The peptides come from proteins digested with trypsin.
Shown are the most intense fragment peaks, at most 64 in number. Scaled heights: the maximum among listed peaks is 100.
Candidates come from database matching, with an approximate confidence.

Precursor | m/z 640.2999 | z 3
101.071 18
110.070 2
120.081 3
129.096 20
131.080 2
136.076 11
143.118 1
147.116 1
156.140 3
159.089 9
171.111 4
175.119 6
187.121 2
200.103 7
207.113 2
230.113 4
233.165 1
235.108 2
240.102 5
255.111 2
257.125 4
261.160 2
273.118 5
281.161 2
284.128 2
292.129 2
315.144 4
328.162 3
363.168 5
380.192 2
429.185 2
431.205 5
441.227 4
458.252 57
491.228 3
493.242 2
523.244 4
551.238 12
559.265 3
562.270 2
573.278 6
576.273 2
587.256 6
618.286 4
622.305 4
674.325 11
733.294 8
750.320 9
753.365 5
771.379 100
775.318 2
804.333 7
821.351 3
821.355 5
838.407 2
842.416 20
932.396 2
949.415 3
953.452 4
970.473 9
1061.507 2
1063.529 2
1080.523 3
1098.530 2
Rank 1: ASNWQYAQQAPTDPWR
Confidence: 99%
Mods: none
Formula: C86H119N25O26
Precursor error: +1.1 ppm
Residues the ladder does not order: A1-N3, W4-Q5, P14-W15
Fragment ions: y6 = 771.379; y3 = 458.252; y7 = 842.416; imm(Q) = 101.071; y5 = 674.325; imm(Y) = 136.076; b6 = 750.320; imm(W) = 159.089; y8 = 970.473; b6-NH3 = 733.294; b7-NH3 = 804.333; int. AQ = 200.103; b5 = 587.256; y4 = 573.278; y1 = 175.119; b3 = 273.118; b7 = 821.355; y6-H2O = 753.365; int. QYA = 363.168; y8-NH3 = 953.452; int. QQ = 257.125; y3-NH3 = 441.227; int. WQ = 315.144; int. AQQ = 328.162; a5 = 559.265; b8 = 949.415; int. QYAQ = 491.228; y9-H2O = 1080.523; b8-NH3 = 932.396; a2 = 131.080; y9 = 1098.530; int. NWQ = 429.185; int. QY = 292.129; int. YA = 235.108; int. YA-CO = 207.113; b3-H2O = 255.111